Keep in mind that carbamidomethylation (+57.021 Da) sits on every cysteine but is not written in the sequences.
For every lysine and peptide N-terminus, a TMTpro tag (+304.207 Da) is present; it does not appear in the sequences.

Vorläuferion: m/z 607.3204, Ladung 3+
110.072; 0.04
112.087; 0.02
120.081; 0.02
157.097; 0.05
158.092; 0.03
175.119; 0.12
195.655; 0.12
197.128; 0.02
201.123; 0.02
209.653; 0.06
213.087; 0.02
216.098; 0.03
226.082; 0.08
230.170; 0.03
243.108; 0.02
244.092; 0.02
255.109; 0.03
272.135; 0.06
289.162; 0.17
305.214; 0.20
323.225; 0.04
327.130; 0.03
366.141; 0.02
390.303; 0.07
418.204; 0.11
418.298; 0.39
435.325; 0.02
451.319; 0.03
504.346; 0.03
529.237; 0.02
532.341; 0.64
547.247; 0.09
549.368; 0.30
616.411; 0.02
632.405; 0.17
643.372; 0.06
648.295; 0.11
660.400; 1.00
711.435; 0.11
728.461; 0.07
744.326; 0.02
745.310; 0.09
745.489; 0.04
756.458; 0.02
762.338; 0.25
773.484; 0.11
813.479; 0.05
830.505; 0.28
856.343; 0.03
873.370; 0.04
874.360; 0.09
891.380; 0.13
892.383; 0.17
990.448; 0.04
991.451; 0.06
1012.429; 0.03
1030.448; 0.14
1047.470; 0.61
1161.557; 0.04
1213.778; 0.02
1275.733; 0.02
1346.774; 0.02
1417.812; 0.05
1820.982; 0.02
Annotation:
- R-NH3 immonium, 112.087
- int GV, 157.097
- y1-NH3, 158.092
- y1, 175.119
- int NT, 216.098
- int EN-H2O, 226.082
- int NQ, 243.108
- int EN, 244.092
- y2-NH3, 272.135
- y2, 289.162
- cleaved tag, 305.214
- a1, 390.303
- y3, 418.204
- b1, 418.298
- a2, 504.346
- y4-H2O, 529.237
- b2, 532.341
- y4, 547.247
- a3, 632.405
- b3-NH3, 643.372
- y5, 648.295
- b3, 660.400
- y6-H2O, 744.326
- y6-NH3, 745.310
- a4, 745.489
- b4-NH3, 756.458
- y6, 762.338
- b4, 773.484
- b5-NH3, 813.479
- b5, 830.505
- y7-H2O, 873.370
- y7-NH3, 874.360
- y7, 891.380
- y8, 990.448
- y9-NH3, 1030.448
- y9, 1047.470
Call: LNQIGVENTEENR
Certainty: 0.99
Mods: only the fixed ones | Calculated mass: 1818.9396 Da | Matched intensity: 79% | Bond coverage: 12 of 12 | Measured neutral mass: 1818.939 Da | Stretches of unproven order: none

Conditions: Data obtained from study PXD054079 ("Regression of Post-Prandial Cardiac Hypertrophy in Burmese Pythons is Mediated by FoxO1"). Sample species: Python bivittatus. The sample: material: heart ventricle tissue; mixed: pooled feeding timepoints (TMT multiplex). Proteins were cut into peptides with trypsin. Tandem mass spectra were obtained on Q Exactive HF-X. Fragment m/z values are singly charged equivalents where a charge could be assigned, and as recorded otherwise.